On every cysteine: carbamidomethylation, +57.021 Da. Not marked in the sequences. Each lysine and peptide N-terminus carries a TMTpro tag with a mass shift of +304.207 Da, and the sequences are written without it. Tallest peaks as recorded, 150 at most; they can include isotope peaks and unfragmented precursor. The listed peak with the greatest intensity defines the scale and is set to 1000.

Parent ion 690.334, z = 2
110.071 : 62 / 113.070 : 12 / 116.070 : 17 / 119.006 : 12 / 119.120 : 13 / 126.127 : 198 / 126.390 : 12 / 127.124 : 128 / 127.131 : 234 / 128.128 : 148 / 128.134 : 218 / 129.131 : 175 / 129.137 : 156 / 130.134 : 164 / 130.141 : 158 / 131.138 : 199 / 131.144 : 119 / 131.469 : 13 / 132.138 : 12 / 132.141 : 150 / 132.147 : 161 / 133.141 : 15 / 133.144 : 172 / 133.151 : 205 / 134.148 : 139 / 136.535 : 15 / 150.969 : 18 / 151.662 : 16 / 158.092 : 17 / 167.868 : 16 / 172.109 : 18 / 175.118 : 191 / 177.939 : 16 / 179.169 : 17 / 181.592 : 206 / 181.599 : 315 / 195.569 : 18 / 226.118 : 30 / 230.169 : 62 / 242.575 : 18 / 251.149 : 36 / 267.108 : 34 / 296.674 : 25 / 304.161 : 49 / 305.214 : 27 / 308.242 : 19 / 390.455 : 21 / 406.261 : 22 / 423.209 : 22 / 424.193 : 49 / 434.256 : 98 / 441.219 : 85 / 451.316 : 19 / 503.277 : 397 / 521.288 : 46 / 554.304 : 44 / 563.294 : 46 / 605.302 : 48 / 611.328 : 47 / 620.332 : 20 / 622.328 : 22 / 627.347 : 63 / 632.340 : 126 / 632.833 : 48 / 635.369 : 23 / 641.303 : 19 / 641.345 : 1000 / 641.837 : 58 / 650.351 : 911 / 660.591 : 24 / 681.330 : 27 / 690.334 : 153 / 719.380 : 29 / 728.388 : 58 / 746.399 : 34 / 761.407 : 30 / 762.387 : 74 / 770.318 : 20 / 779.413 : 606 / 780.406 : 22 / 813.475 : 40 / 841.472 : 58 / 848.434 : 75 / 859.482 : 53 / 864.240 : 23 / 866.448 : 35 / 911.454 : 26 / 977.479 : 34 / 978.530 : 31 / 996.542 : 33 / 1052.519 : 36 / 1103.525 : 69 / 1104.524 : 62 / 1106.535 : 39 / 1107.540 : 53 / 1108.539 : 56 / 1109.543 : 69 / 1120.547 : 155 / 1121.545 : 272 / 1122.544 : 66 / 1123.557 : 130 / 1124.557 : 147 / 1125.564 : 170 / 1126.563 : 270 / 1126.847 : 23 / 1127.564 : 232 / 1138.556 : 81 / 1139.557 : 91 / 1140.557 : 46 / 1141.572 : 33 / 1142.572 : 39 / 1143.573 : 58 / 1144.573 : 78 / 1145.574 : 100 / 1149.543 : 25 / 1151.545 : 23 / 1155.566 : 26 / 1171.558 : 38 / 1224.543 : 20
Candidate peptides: {"ES[Phospho]PQLHER": "99%"}
PTMs: phosphorylation on S2
Formula: C49[13C]7H92N15[15N]2O21P
Calculated monoisotopic mass: 1378.6567 Da
Bond coverage: 6 of 7
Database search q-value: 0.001
Species: Mus musculus
Residues whose order the peaks leave open: P3-Q4
Interpreted peaks:
imm H	110.071
tag reporter	126.127
tag reporter	127.124
tag reporter	127.131
tag reporter	128.128
tag reporter	128.134
tag reporter	129.131
tag reporter	129.137
tag reporter	130.134
tag reporter	130.141
tag reporter	131.138
tag reporter	131.144
tag reporter	132.138
tag reporter	132.141
tag reporter	132.147
tag reporter	133.141
tag reporter	133.144
tag reporter	133.151
tag reporter	134.148
y1-17	158.092
y1	175.118
y2	304.161
cleaved tag	305.214
a1	406.261
y3-18	423.209
y3-17	424.193
b1	434.256
y3	441.219
b2-98	503.277
y4	554.304
PQLHE internal	605.302
prec-98^2	641.345
prec-18^2	681.330
prec^2	690.334
b4-98	728.388
y6-18	761.407
y6-17	762.387
y6	779.413
b5-98	841.472
y7-98	848.434
b6-98	978.530

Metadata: Species: Mus musculus. The sample: strain: Collaborative Cross strains (mixed in multiplex); material: heart; treatment: fasted 6 hours; extract: Fe-NTA phosphopeptide enrichment; multiplexed samples: male and female mice of 58 Collaborative Cross strains plus pooled reference. Proteolysis: trypsin. These are HCD spectra.